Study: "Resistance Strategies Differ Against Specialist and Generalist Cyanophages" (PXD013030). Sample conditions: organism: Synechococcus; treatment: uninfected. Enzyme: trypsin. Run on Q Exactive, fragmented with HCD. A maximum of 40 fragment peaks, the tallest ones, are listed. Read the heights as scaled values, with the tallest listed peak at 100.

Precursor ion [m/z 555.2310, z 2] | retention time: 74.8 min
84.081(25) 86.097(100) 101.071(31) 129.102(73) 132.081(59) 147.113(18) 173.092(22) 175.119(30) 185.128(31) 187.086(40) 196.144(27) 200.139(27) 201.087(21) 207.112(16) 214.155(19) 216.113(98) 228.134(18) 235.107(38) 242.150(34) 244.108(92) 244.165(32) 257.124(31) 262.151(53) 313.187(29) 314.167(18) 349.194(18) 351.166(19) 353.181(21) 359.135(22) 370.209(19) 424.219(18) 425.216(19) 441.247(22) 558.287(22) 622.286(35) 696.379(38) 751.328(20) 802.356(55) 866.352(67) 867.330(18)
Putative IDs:
1) GWDEGVDGM[Oxidation]K (0.99)
Chemical formula: C46H68N12O18S; Calculated monoisotopic mass: 1108.4495 Da; Intensity explained: 39%; Backbone bonds with an ion: 5 of 9; Neutral mass: 1108.447 Da; Residues whose order the peaks leave open: G1-W2, G5-D7, G8-M9
Identified fragments:
147.113  y1
351.166  y3
622.286  y6
751.328  y7
866.352  y8
244.108  b2
359.135  b3
129.102  y1-H2O
558.287  y6-CH4SO
802.356  y8-CH4SO
216.113  a2
84.081  Imm-K-NH3